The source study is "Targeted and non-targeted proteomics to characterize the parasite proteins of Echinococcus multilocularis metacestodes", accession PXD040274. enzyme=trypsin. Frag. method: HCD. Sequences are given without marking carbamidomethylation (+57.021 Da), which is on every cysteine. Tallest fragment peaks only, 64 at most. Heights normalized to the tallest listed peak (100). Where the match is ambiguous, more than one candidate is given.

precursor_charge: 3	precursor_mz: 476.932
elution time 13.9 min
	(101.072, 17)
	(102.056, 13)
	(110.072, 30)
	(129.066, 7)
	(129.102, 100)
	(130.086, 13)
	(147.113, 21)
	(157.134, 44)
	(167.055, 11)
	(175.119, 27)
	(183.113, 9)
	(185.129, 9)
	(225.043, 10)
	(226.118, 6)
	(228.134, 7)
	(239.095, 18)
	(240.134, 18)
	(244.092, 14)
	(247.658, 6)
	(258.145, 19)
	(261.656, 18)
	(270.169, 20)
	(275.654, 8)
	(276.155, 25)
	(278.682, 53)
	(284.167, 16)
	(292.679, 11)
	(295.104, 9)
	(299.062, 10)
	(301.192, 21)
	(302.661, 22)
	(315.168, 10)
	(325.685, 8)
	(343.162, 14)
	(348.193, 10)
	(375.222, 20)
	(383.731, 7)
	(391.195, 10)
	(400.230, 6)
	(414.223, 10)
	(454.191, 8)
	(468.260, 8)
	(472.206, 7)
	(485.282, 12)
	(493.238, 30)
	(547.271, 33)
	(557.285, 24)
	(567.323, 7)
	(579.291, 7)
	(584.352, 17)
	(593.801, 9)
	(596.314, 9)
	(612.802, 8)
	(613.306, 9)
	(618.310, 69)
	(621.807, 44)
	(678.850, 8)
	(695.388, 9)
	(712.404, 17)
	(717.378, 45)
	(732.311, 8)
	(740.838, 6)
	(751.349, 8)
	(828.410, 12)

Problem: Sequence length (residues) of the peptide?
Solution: Its length is 14 residues.

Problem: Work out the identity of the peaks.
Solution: 129.102 b2^2, 618.310 y6, 717.378 y7, 547.271 y5, 276.155 y2, 147.113 y1, 375.222 y3, 258.145 y2-H2O, 584.352 b6, 101.072 immonium Q, 712.404 b7, 284.167 b6-NH3^2, 244.092 internal AGD, 343.162 internal VAGD, 102.056 immonium E, 130.086 y1-NH3, 828.410 y8-NH3, 485.282 b5, 292.679 b6^2, 348.193 b7-NH3^2, 695.388 b7-NH3, 468.260 b5-NH3, 228.134 internal VQ, 567.323 b6-NH3, 129.066 internal AG

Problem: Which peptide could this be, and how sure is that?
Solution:
#1 KKGGNVQVAGDVEK (prob. 0.99)

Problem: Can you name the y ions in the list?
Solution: y1, y2, y3, y5, y6 and y7.